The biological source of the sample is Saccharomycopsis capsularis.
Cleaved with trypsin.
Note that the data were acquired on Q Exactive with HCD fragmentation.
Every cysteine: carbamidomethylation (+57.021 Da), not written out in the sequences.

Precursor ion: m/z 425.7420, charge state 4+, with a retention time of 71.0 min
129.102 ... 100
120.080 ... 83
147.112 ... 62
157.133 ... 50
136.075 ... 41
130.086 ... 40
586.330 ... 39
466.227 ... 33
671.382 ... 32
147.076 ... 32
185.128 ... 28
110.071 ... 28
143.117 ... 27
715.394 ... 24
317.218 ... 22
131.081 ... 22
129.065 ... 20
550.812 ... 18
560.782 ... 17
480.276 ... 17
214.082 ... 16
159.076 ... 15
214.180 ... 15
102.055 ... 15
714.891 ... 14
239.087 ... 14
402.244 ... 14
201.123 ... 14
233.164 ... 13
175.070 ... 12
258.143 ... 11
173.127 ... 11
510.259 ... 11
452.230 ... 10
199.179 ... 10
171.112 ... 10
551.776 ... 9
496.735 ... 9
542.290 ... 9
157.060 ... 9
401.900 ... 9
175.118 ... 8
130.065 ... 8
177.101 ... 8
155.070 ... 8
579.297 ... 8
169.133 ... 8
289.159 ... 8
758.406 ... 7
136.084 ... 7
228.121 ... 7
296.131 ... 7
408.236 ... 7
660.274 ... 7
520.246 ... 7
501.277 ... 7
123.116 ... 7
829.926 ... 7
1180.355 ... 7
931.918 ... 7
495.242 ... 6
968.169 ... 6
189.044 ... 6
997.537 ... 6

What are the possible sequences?
  LASSGLAVDRHIYGLK: 0.99

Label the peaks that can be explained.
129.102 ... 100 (y1-H2O)
120.080 ... 83 (?)
147.112 ... 62 (y1)
157.133 ... 50 (a2)
136.075 ... 41 (Imm-Y)
130.086 ... 40 (y1-NH3)
586.330 ... 39 (y10^2)
466.227 ... 33 (?)
671.382 ... 32 (y12^2)
147.076 ... 32 (?)
185.128 ... 28 (b2)
110.071 ... 28 (Imm-H)
143.117 ... 27 (?)
715.394 ... 24 (y13^2 isotope)
317.218 ... 22 (y3)
131.081 ... 22 (?)
129.065 ... 20 (?)
550.812 ... 18 (y9^2)
560.782 ... 17 (?)
480.276 ... 17 (y4)
214.082 ... 16 (?)
159.076 ... 15 (?)
214.180 ... 15 (?)
102.055 ... 15 (?)
714.891 ... 14 (y13^2)
239.087 ... 14 (?)
402.244 ... 14 (?)
201.123 ... 14 (?)
233.164 ... 13 (?)
175.070 ... 12 (?)
258.143 ... 11 (int. SGL)
173.127 ... 11 (?)
510.259 ... 11 (?)
452.230 ... 10 (?)
199.179 ... 10 (?)
171.112 ... 10 (?)
551.776 ... 9 (?)
496.735 ... 9 (?)
542.290 ... 9 (y9-NH3^2)
157.060 ... 9 (?)
401.900 ... 9 (?)
175.118 ... 8 (?)
130.065 ... 8 (?)
177.101 ... 8 (?)
155.070 ... 8 (?)
579.297 ... 8 (?)
169.133 ... 8 (?)
289.159 ... 8 (?)
758.406 ... 7 (y14^2)
136.084 ... 7 (?)
228.121 ... 7 (?)
296.131 ... 7 (?)
408.236 ... 7 (?)
660.274 ... 7 (?)
520.246 ... 7 (?)
501.277 ... 7 (y8^2)
123.116 ... 7 (?)
829.926 ... 7 (?)
1180.355 ... 7 (?)
931.918 ... 7 (?)
495.242 ... 6 (?)
968.169 ... 6 (?)
189.044 ... 6 (?)
997.537 ... 6 (?)

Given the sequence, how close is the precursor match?
theoretical_mz=425.7427; error=-1.6 ppm.